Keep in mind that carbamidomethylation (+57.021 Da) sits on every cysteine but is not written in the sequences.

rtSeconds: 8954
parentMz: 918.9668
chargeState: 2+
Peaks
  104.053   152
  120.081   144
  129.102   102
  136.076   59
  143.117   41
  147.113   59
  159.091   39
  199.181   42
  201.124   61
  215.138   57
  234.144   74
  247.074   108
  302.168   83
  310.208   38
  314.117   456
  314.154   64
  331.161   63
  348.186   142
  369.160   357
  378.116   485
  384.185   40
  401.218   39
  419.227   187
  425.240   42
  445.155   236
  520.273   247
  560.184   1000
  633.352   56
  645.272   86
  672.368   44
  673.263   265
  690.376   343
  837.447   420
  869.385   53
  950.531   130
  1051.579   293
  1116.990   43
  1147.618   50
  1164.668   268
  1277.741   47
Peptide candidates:
- (pyro)-QAMMDIITLFGLTANSK | 0.99
Monoisotopic mass: 1835.9161 Da | Matched intensity: 86% | Bonds covered: 14 of 16 | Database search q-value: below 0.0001 | Protein: Carnitine O-palmitoyltransferase 1, liver isoform (Cpt1a, P97742) | Position in protein: 756-772 | Organism: Mus musculus | Neutral mass: 1835.919 Da
Ions assigned: 104.05 [Imm-M], 120.08 [Imm-F], 129.10 [y(1)-H2O+], 147.11 [y(1)+], 215.14 [internal IT], 234.14 [y(2)+], 247.07 [internal MD], 314.12 [b(3)+], 331.16 [y(3)-NH3+], 348.19 [y(3)+], 378.12 [internal MMD], 401.22 [y(4)-H2O+], 419.23 [y(4)+], 445.16 [b(4)+], 520.27 [y(5)+], 560.18 [b(5)+], 633.35 [y(6)+], 645.27 [a(6)+], 672.37 [y(7)-H2O+], 673.26 [b(6)+], 690.38 [y(7)+], 837.45 [y(8)+], 869.39 [b(8)-H2O+], 950.53 [y(9)+], 1051.58 [y(10)+], 1147.62 [y(11)-NH3+], 1164.67 [y(11)+], 1277.74 [y(12)+]

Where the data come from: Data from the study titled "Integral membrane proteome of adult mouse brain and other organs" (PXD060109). The analysed material came from Mus musculus. The sample: genotype: wild type; material: spleen; extract: integral membrane fraction (carbonate-extracted); time: adult. Digest: trypsin.